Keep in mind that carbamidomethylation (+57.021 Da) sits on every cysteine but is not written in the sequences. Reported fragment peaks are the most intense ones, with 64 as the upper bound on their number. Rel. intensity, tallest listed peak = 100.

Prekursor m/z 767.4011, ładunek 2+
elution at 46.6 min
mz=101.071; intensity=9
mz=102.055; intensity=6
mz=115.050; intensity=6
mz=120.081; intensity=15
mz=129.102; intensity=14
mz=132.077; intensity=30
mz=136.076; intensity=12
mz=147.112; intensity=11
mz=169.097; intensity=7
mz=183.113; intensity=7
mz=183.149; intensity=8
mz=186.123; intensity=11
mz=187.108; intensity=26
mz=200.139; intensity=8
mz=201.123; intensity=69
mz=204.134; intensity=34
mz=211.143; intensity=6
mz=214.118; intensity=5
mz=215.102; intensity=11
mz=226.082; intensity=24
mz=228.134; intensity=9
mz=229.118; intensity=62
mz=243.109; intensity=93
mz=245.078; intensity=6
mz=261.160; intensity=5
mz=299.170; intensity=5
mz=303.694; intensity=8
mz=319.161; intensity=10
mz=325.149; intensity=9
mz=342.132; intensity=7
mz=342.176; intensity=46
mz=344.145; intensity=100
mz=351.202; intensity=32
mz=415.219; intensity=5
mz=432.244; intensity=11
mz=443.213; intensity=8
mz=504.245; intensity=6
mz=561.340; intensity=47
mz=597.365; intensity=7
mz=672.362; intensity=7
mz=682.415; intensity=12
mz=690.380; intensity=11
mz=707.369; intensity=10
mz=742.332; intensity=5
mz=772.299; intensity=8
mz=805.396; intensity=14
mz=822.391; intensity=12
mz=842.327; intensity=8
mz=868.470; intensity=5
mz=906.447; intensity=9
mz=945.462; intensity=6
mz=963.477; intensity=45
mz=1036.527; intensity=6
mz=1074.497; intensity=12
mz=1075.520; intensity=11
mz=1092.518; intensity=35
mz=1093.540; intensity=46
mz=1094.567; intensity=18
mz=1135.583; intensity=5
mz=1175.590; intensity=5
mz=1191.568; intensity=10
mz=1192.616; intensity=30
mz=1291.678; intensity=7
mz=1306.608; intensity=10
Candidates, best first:
1) NQVVGTIDFQLDGK, probability 99%
Modifications: none
Theoretical neutral mass: 1532.7835 Da
Precursor mass error: +2.7 ppm
Intensity explained: 39%
Cleavages seen: 10 of 13
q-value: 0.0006
Measured neutral mass: 1532.788 Da
Stretches of unproven order: N1-Q2, T6-I7, F9-Q10
Fragment matches: 101.071 -> immonium Q, 120.081 -> immonium F, 129.102 -> y(1)-H2O, 147.112 -> y(1), 186.123 -> y(2)-H2O, 187.108 -> y(2)-NH3, 204.134 -> y(2), 226.082 -> b(2)-NH3, 243.109 -> b(2), 319.161 -> y(3), 325.149 -> b(3)-NH3, 342.176 -> b(3), 415.219 -> y(4)-NH3, 432.244 -> y(4), 504.245 -> internal-IDFQ, 707.369 -> y(6), 822.391 -> y(7), 1036.527 -> y(9), 1093.540 -> y(10), 1175.590 -> y(11)-NH3, 1192.616 -> y(11), 1291.678 -> y(12)
Probable second peptide in the scan: DLDVEGTDEPIFGK (2+, m/z 767.87): 229.118 -> b(2), 344.145 -> b(3), 351.202 -> y(3), 443.213 -> b(4), 561.340 -> y(5), 690.380 -> y(6), 963.477 -> y(9), 1092.518 -> y(10), 1306.608 -> y(12)

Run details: Digestion was done with trypsin. Data acquired on Q Exactive.